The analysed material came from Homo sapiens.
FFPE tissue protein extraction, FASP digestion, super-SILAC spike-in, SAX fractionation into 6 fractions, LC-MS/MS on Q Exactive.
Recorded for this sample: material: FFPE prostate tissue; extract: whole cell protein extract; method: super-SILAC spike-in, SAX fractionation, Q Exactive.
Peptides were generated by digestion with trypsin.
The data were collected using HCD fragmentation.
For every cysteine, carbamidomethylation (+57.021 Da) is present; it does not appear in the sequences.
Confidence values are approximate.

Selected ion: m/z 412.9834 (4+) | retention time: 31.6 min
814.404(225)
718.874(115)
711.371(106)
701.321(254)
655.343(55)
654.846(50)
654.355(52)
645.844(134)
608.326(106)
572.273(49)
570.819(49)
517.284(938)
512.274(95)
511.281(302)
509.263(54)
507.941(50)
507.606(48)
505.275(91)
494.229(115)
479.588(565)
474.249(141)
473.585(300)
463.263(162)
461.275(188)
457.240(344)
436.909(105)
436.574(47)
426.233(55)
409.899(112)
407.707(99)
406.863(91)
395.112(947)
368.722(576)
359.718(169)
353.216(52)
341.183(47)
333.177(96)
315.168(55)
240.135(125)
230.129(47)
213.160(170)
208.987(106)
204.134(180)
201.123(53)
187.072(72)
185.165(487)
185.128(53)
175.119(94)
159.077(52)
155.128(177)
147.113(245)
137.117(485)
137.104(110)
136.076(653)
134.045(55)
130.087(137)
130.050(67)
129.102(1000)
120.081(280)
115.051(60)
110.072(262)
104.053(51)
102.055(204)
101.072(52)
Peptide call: VLEKRGDDFKKEGK
Confidence: confident, 99%
Chemical formula: C72H121N21O23
Backbone bonds with an ion: 9 of 13
Source protein: UBX domain-containing protein 4 (UBXN4, Q92575)
Taxon: Homo sapiens
Residues whose order the peaks leave open: K4-D7, F9-K10
Fragment assignments: {"y1": 147.113, "y2": 204.134, "y3": 333.177, "y4": 461.275, "y6^2+": 368.722, "y7^2+": 426.233, "y11^2+": 654.355, "y11^3+": 436.574, "y12^2+": 718.874, "y12^3+": 479.588, "y13^3+": 517.284, "b2": 213.160, "b8^2+": 457.240, "y1-18": 129.102, "y1-17": 130.087, "y3-18": 315.168, "y6-18^2+": 359.718, "y11-17^2+": 645.844, "a2": 185.165, "immonium E": 102.055, "immonium F": 120.081}